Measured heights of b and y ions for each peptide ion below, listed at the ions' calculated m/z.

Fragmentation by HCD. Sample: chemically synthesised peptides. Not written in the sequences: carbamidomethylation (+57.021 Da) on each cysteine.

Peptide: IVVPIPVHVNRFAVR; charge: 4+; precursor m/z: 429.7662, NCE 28
175.119  15 y1
213.160  136 b2
312.228  11 b3
333.526  13 y8(3+)
366.549  3 y9(3+)
381.722  4 y6(2+)
398.900  159 y10(3+)
409.281  2 b4
431.256  15 y7(2+)
436.595  14 y11(3+)
468.946  61 y12(3+)
492.293  4 y4
499.786  55 y8(2+)
501.968  35 y13(3+)
522.365  3 b5
549.320  28 y9(2+)
597.846  999 y10(2+)
654.388  98 y11(2+)
702.915  225 y12(2+)
762.437  2 y6

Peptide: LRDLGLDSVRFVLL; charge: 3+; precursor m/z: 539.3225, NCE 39
132.102  387 y1
245.186  138 y2
270.192  45 b2
334.708  10 b6(2+)
385.219  99 b3
392.222  15 b7(2+)
498.303  29 b4
555.325  300 b5
563.322  999 b10(2+)
636.857  544 b11(2+)
647.424  41 y5
668.409  84 b6
686.391  489 b12(2+)
742.933  97 b13(2+)
746.492  27 y6
783.436  280 b7
833.524  71 y7
870.468  48 b8
948.551  47 y8
969.536  44 b9
1371.774  15 b12

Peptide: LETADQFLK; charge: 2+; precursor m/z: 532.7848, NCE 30
147.113  346 y1
243.134  552 b2
260.197  101 y2
344.182  45 b3
407.265  69 y3
411.721  34 y7(2+)
535.324  87 y4
650.351  142 y5
721.388  190 y6
822.436  999 y7
951.478  257 y8

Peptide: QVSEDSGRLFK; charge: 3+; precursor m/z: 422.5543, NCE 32
147.113  528 y1
228.134  43 b2
294.181  156 y2
310.698  35 y5(2+)
354.214  448 y6(2+)
407.265  35 y3
411.727  404 y7(2+)
476.248  214 y8(2+)
486.741  33 b9(2+)
519.764  615 y9(2+)
560.275  111 b10(2+)
563.366  31 y4
620.388  292 y5
707.420  611 y6
822.447  999 y7
951.489  114 y8
1038.521  92 y9

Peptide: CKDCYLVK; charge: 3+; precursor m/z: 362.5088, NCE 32
147.113  999 y1
180.136  25 y3(2+)
202.584  21 b3(2+)
246.181  570 y2
282.599  17 b4(2+)
289.133  123 b2
359.265  311 y3
404.160  284 b3
522.329  65 y4
564.190  151 b4
682.359  18 y5
727.254  64 b5
797.386  30 y6

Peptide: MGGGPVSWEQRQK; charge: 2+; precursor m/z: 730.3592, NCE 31
147.113  63 y1
189.069  60 b2
246.091  57 b3
275.171  49 y2
303.112  140 b4
400.165  69 b5
431.272  143 y3
481.246  109 y7(2+)
499.233  148 b6
530.780  15 y8(2+)
559.331  339 y4
579.307  506 y9(2+)
586.265  57 b7
593.277  20 b11(2+)
607.817  294 y10(2+)
636.328  394 y11(2+)
657.306  45 b12(2+)
664.839  502 y12(2+)
688.374  372 y5
772.345  25 b8
874.453  489 y6
901.387  29 b9
961.485  999 y7
1060.553  123 y8
1157.606  184 y9
1185.547  56 b11
1214.628  35 y10
1271.649  51 y11
1313.606  36 b12
1328.671  85 y12

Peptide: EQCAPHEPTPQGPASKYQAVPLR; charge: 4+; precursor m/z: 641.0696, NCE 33
175.119  277 y1
258.108  93 b2
385.256  578 y3
484.324  96 y4
504.616  451 y14(3+)
531.309  128 y9(2+)
555.361  242 y5
566.827  90 y10(2+)
615.354  365 y11(2+)
643.864  999 y12(2+)
659.350  199 y18(3+)
683.420  196 y6
691.701  191 y19(3+)
707.894  103 y13(2+)
756.420  718 y14(2+)
768.723  143 y21(3+)
846.483  441 y7
855.470  225 y16(2+)
1050.431  111 b9
1286.722  93 y12

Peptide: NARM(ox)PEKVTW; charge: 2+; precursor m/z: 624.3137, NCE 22
205.097  258 y1
306.145  441 y2
405.213  52 y3
422.211  79 b7(2+)
471.745  548 b8(2+)
489.224  72 b4
522.269  999 b9(2+)
531.774  39 y8(2+)
715.319  96 b6
759.404  36 y6
843.414  196 b7
942.483  441 b8
1043.530  170 b9

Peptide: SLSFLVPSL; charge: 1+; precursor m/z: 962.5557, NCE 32
201.123  239 b2
219.134  107 y2
288.155  287 b3
316.187  999 y3
415.255  226 y4
435.224  455 b4
548.308  550 b5
647.376  141 b6

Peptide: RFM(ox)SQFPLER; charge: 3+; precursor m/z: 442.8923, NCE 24
175.119  37 y1
226.110  54 b3(2+)
257.653  281 y4(2+)
304.162  32 y2
331.187  37 y5(2+)
333.655  55 b5(2+)
407.189  39 b6(2+)
417.246  97 y3
451.212  154 b3
514.298  999 y4
538.244  69 b4
661.367  204 y5
666.303  440 b5
789.425  4 y6
813.371  83 b6
876.457  5 y7

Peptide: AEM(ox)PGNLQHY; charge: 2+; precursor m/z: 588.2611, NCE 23
182.081  6 y1
201.087  103 b2
319.140  39 y2
348.122  296 b3
414.704  30 y7(2+)
447.199  24 y3
488.221  535 y8(2+)
497.724  56 b9(2+)
502.197  6 b5
552.743  30 y9(2+)
560.283  43 y4
616.240  19 b6
674.326  18 y5
729.324  9 b7
731.347  32 y6
828.400  999 y7
857.382  12 b8
975.435  89 y8
994.441  4 b9

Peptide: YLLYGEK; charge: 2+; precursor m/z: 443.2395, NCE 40
147.113  580 y1
276.155  180 y2
277.155  400 b2
333.177  999 y3
390.239  16 b3
496.240  752 y4
609.324  386 y5
610.324  72 b5
722.408  116 y6